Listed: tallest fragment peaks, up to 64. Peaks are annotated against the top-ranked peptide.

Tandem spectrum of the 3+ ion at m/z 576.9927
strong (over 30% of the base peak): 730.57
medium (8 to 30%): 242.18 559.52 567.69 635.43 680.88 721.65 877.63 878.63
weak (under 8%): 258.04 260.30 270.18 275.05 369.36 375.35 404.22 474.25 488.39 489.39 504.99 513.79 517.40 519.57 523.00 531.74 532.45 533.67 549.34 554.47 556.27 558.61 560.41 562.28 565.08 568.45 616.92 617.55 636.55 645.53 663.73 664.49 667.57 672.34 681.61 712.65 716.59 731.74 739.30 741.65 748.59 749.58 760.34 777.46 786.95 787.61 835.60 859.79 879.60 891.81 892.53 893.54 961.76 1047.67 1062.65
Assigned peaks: y10++ 531.74, y12++ 616.92, y13++ 680.88, y14++ 730.57, y15++ 786.95, b2 270.18, b5 554.47, b14++ 741.65, y14-H2O++ 721.65, a2 242.18
Peptide: (cam)-VIVQGITGSTALFHTK (prob. 85%)
Elemental formula: C78H129N21O23 | Intensity explained: 44% | Cleavages seen: 7 of 15 | Protein match: Succinate--CoA ligase [ADP-forming] subunit alpha (sucD, P80865) | Location: 11-26 | Precursor neutral mass: 1727.956 Da

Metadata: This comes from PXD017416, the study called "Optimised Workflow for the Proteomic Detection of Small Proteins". Sample origin: Bacillus subtilis subsp. subtilis str. 168. Sample conditions: strain: 168 trp+; material: cells; extract: trypsin digest; method: LTQ Orbitrap Elite, CID. Digest: trypsin. Fragmentation used: CID. MS2 resolution: low (0.5 m/z tolerance).